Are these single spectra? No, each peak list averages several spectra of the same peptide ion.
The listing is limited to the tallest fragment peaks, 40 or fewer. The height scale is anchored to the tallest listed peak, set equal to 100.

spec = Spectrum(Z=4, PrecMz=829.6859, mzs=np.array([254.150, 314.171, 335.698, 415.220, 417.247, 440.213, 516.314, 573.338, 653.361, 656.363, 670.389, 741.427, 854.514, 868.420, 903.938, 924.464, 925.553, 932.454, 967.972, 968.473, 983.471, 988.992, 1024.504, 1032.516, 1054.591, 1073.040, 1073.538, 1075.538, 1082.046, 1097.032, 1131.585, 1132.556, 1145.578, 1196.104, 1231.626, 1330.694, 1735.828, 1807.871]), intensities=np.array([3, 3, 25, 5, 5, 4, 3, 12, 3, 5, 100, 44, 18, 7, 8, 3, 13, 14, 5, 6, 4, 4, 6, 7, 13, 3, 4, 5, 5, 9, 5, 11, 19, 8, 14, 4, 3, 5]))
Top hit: VVN[Deamidated]TLGAPIDGKGPLDHDGFSAVEAIAPGVIER (90%)
Mods: deamidation on N3
Share of listed intensity explained: 72%
Bond coverage: 13 of 32
Protein match: ATP synthase subunit alpha (atpA, P0ABB0)
Residues: 107-139
Organism: Escherichia coli
Residues whose order the peaks leave open: V1-N3, L5-A7, P8-K12, G13-A22, I31-R33
Peak assignments: 670.39 y6; 741.43 y7; 335.70 y6 2+; 854.51 y8; 1231.63 b25 2+; 925.55 y9; 1054.59 y10; 573.34 y5; 1196.10 b24 2+; 417.25 y3; 1131.59 b23 2+; 1082.05 b22 2+; 656.36 b7; 415.22 b4; 1075.54 y21 2+; 1073.54 b22-NH3 2+; 1330.69 y26 2+; 516.31 y4; 314.17 b3; 254.15 int(PGV); 653.36 y6-NH3; 1073.04 b22-H2O 2+

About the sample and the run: Sample origin: Escherichia coli. Frag. method: HCD.